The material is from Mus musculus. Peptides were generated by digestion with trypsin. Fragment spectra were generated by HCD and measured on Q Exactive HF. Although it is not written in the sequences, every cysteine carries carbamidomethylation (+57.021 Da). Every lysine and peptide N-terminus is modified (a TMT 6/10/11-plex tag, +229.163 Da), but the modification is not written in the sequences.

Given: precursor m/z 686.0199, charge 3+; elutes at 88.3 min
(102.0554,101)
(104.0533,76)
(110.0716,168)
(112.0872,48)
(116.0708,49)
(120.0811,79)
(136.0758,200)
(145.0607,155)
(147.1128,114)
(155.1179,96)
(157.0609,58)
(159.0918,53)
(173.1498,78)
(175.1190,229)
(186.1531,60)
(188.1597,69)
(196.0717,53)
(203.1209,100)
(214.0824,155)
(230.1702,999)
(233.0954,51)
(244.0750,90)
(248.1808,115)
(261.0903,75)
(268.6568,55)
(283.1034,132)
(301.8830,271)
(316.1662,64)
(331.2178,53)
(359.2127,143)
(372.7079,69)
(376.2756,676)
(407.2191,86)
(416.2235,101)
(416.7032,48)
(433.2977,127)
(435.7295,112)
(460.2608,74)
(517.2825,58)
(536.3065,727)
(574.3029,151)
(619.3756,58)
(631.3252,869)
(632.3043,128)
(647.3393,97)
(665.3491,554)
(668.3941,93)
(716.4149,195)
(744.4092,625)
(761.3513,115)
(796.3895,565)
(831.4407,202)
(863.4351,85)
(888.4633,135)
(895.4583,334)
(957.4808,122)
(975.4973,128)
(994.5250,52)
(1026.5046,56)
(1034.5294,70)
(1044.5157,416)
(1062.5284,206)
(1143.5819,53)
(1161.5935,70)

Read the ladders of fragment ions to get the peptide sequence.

Since the precursor at m/z 686.0199 has charge 3+, its neutral mass is 2055.038 Da.

The y ions, taken from the C-terminus, build up from water plus a proton (19.018):
y1 376.2756: +357.2578 = K(+229.16)
y2 536.3065: +160.0309 = C(+57.02)
y3 665.3491: +129.0426 = E
y4 796.3895: +131.0404 = M
y5 895.4583: +99.0688 = V
y6 994.5250: +99.0667 = V
What remains between the final y ion and the whole peptide (MH+)? 1061.52 = a stretch that the mass alone does not identify

Series: b; read from: N-terminus; start: a proton (1.007):
b1 359.2127: +358.2054 = E with the terminal +229.16
b2 460.2608: +101.0481 = T
b3 574.3029: +114.0421 = N
b4 631.3252: +57.0223 = G
b5 744.4092: +113.0840 = L/I
b6 831.4407: +87.0315 = S
b7 888.4633: +57.0226 = G
b8 975.4973: +87.0340 = S
b9 1062.5284: +87.0311 = S
b10 1161.5935: +99.0651 = V

So the match is ETNGLSGSSVVMECK, and its mass works out to 2055.038 Da. The mass differences alone cannot distinguish L from I.

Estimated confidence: secure
Annotated peaks: imm E 102.0554, imm M 104.0533, internal-SG 145.0607, intact tag 230.1702, internal-ME-CO 233.0954, internal-ME 261.0903, y2++ 268.6568, a1 331.2178, b1 359.2127, y1 376.2756, b2 460.2608, y2 536.3065, b3 574.3029, b4 631.3252, y3-H2O 647.3393, y3 665.3491, a5 716.4149, b5 744.4092, y4 796.3895, b6 831.4407, b7 888.4633, y5 895.4583, b8-H2O 957.4808, b8 975.4973, y6 994.5250, a9 1034.5294, b9-H2O 1044.5157, b9 1062.5284, b10-H2O 1143.5819, b10 1161.5935